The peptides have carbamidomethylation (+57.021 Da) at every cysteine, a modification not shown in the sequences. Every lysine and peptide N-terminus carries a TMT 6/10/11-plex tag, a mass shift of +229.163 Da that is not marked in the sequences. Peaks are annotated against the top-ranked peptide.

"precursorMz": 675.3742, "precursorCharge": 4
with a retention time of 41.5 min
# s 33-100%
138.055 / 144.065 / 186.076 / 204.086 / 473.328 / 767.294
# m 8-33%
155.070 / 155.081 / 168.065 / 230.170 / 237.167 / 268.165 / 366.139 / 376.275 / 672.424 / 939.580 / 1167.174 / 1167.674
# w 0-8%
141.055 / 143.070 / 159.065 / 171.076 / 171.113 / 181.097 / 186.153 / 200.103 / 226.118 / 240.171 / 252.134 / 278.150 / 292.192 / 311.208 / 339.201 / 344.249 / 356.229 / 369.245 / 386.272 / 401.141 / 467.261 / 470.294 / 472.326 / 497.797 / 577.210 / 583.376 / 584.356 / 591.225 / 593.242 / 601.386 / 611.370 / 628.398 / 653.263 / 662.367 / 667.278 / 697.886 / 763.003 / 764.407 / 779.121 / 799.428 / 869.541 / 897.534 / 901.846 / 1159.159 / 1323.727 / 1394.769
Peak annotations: 376.275 is y1, 473.328 is y2, 237.167 is y2 2+, 601.386 is y3, 672.424 is y4, 939.580 is y7, 470.294 is y7 2+, 386.272 is b1, 628.398 is b3, 897.534 is b6, 497.797 is b7 2+, 1323.727 is b10, 662.367 is b10 2+, 1394.769 is b11, 697.886 is b11 2+, 583.376 is y3-H2O, 584.356 is y3-NH3, 611.370 is b3-NH3, 869.541 is a6, 138.055 is HexNAc fragment oxonium, 144.065 is HexNAc fragment oxonium, 168.065 is HexNAc-2H2O oxonium, 186.076 is HexNAc-H2O oxonium, 204.086 is HexNAc oxonium, 366.139 is HexHexNAc oxonium, 1167.174 is Y0 2+, 155.081 is int. PG, 171.113 is int. GL, 200.103 is int. AQ, 226.118 is int. QP, 268.165 is int. PGL, 339.201 is int. APGL, 467.261 is int. PGLAQ, 230.170 is intact tag, 1167.674 is Y0 2+ M+1
Candidates: {"RLEPTAPPTMAPGLAQPK, carrying O-linked sugar of composition HexNAc1Hex1 (+365.132 Da) at an undetermined site": 0.90}

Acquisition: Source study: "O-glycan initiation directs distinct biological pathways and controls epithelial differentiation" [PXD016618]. The origin of the sample is Homo sapiens. Conditions of this sample: run type: fraction series; strain: HaCaT; material: keratinocyte cell line; extract: Jacalin lectin enriched desialylated O-glycopeptides; method: TMT10plex, Orbitrap Fusion, HCD/ETD; mixed conditions: wild type, GALNT1 knockout, GALNT2 knockout, GALNT3 knockout (three clones each); fraction: high pH fraction 8. Enzyme used for proteolysis: trypsin.